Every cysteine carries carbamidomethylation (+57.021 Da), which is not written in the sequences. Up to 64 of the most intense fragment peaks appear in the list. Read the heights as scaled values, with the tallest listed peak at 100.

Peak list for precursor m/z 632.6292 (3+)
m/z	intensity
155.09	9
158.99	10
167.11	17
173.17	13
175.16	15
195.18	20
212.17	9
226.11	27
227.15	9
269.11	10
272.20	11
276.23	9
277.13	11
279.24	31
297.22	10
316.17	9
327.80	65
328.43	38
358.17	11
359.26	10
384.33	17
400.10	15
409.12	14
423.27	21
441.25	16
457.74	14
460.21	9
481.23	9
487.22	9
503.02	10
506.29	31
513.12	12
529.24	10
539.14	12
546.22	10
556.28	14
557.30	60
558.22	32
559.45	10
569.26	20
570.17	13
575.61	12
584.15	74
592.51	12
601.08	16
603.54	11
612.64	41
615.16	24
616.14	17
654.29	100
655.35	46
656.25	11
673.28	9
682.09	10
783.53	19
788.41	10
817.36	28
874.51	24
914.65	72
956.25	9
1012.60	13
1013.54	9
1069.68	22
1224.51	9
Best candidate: SSEGGVGVGPGGGDEPPTSPR
P(correct): 0.99
Could also be: none
Elemental formula: C77H122N24O32; Bonds covered: 9 of 20; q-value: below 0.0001; Taxon: Homo sapiens; Order not fixed by the main ion series: S1-V8, G12-D14, T18-S19, P20-R21
Identified fragments: 654.29 y6; 584.15 y12++; 327.80 y6++; 557.30 y5 or b14++; 655.35 y6 M+1; 612.64 y13++; 279.24 y5++; 1069.68 y11; 783.53 y7; 400.10 b5-H2O; 175.16 y1 or b2; 556.28 b7-H2O; 1012.60 y10; 272.20 y2; 276.23 a3; 673.28 b8; 1013.54 y10 M+1; 460.21 y4

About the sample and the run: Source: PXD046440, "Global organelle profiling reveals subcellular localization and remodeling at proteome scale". Species in the dataset: Homo sapiens and Human coronavirus OC43. Conditions of this sample: strain: HEK293; material: cells. Enzyme: trypsin. Fragmentation by HCD; spectra measured on Orbitrap Fusion Lumos. Fragment m/z values are accurate only to about 0.5.